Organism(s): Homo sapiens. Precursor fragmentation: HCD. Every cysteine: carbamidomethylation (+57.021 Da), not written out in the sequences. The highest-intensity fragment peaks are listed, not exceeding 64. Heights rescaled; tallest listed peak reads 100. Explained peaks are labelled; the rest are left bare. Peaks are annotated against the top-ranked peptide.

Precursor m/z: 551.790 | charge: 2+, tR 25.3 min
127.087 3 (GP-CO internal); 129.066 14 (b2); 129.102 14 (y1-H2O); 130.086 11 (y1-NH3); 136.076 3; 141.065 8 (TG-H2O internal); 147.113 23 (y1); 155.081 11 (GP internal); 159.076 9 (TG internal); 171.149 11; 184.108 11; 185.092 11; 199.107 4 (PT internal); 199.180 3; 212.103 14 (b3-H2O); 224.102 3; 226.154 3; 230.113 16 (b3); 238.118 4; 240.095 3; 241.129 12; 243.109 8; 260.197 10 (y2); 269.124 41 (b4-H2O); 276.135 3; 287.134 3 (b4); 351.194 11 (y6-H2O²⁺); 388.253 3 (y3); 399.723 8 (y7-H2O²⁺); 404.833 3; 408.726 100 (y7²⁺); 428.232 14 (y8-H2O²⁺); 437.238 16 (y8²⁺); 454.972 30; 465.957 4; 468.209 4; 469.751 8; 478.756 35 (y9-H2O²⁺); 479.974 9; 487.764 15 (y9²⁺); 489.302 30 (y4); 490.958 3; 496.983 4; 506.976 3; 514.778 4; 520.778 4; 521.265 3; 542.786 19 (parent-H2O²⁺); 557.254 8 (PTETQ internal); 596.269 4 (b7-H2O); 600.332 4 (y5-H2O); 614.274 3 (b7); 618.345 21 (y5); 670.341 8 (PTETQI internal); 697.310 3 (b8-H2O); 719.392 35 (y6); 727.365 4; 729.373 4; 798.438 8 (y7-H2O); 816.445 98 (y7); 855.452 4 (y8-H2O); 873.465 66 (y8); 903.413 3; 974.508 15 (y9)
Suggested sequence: GATGPTETQIK (0.99)
PTMs: none
Monoisotopic mass: 1101.5666 Da
Backbone bonds with an ion: 9 of 10
Source protein: Protein Z-dependent protease inhibitor (SERPINA10, Q9UK55)
Protein positions: 115-125
Protein's organism: Homo sapiens
Residues the ladder does not order: G1-A2